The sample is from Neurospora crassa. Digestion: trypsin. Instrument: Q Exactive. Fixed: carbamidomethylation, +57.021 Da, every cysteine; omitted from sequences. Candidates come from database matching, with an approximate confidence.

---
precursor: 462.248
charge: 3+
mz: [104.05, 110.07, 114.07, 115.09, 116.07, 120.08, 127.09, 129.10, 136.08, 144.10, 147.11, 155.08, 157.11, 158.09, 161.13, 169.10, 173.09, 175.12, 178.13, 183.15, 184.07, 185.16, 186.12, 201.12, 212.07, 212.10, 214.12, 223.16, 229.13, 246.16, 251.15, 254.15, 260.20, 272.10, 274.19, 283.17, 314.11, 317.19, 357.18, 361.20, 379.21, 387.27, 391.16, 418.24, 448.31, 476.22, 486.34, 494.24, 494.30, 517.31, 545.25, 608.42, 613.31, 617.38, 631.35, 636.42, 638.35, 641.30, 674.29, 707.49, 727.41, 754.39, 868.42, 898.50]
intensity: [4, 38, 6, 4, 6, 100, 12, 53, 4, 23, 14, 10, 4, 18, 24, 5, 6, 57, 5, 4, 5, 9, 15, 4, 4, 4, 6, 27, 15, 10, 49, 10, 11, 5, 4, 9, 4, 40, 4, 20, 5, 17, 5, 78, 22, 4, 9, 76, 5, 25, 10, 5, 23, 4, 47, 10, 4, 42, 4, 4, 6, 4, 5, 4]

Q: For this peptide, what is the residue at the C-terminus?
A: Arginine (R)

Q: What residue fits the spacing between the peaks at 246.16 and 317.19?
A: The gap amounts to 71.03; the matching residue is alanine (A) at residue mass 71.04.

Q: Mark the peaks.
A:
mz,ion
110.07,imm(H)
120.08,imm(F)
155.08,internal TA-H2O
157.11,y1-H2O
158.09,y1-NH3
173.09,internal TA
175.12,y1
186.12,internal NV-CO
201.12,internal VT
214.12,internal NV
223.16,a2
229.13,y2-NH3
246.16,y2
251.15,b2
317.19,y3
357.18,internal LQD
361.20,b3-H2O
379.21,b3
391.16,internal QDF
418.24,y4
476.22,b4-H2O
494.24,b4
517.31,y5
613.31,a5
631.35,y6
641.30,b5
727.41,y7-NH3
754.39,b6

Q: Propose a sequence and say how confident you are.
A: {"HLQDFLNVTAAR": 0.99}

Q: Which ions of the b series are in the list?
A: b2, b3, b4, b5 and b6.